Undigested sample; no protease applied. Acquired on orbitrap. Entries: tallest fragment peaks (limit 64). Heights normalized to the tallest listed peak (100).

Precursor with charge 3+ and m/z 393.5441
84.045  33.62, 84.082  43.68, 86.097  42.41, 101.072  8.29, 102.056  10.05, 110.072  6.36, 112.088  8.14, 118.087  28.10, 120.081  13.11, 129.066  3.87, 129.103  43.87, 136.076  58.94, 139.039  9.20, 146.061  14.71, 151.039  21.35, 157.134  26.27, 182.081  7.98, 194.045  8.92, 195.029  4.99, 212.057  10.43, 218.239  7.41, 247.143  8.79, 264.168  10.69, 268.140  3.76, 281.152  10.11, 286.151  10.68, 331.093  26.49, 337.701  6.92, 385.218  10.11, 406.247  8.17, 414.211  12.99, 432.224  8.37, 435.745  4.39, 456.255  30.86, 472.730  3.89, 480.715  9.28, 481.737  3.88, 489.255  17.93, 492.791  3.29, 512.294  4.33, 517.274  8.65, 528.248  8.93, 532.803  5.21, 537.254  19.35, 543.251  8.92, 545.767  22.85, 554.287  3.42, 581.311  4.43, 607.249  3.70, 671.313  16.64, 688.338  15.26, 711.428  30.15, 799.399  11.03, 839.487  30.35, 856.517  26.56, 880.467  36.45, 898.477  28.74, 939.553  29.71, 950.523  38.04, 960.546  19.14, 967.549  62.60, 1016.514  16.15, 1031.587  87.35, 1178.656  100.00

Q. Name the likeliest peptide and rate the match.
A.
  REQEQKVYV (0.99)

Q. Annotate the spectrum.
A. 118.087 (y1+), 281.152 (y2+), 286.151 (b2+), 414.211 (b3+), 543.251 (b4+), 671.313 (b5+), 799.399 (b6+), 898.477 (b7+), 268.140 (b2-H2O+), 880.467 (b7-H2O+), 84.045 (Imm-E-H2O), 84.082 (Imm-K-NH3), 101.072 (Imm-Q), 102.056 (Imm-E), 112.088 (Imm-R-NH3), 136.076 (Imm-Y)

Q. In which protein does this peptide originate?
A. NADPH-dependent diflavin oxidoreductase 1 (NDOR1, Q9UHB4), residues 516 to 524.

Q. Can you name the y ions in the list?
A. y1 and y2.

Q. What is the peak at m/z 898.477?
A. Ion: b7+. m/z: 898.477. Corresponds to the first 7 residues (REQEQKV), charge 1+.